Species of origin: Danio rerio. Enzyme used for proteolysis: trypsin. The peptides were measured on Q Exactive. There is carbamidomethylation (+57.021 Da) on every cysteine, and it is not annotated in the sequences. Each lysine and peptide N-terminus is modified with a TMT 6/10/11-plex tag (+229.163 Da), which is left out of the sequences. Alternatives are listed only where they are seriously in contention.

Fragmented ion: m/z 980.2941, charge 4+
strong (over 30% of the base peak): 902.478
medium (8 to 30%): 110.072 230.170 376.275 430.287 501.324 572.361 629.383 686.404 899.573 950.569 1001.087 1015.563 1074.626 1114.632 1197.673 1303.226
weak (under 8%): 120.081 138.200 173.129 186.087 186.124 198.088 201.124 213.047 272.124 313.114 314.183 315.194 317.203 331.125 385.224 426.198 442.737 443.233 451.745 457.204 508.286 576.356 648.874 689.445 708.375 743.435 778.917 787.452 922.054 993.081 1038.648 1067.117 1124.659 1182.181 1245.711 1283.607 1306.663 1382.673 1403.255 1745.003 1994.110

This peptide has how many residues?
It contains 34 residues.

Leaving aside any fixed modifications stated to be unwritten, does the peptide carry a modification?
Nope.

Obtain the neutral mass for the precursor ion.
Taking the proton mass 1.00728 off the m/z and then multiplying by 4 gives 3917.147 Da.

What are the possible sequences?
SIAAGGTDIVTVDGANVFTGGLNNYLLRPIIAEK
Probability: 99%
Next best: none close

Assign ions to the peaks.
- 120.081: Imm-F
- 173.129: int. VT-CO
- 186.087: int. AN
- 201.124: int. VT
- 230.170: intact tag
- 272.124: int. VDG
- 317.203: b1
- 331.125: int. GGTD
- 376.275: y1
- 430.287: b2
- 501.324: b3
- 572.361: b4
- 576.356: y3
- 629.383: b5
- 686.404: b6
- 689.445: y4
- 787.452: b7
- 899.573: y6
- 902.478: b8
- 922.054: y14++
- 950.569: y15++
- 1001.087: y16++
- 1015.563: b9
- 1038.648: y7-NH3
- 1074.626: y17++
- 1114.632: b10
- 1197.673: b11-H2O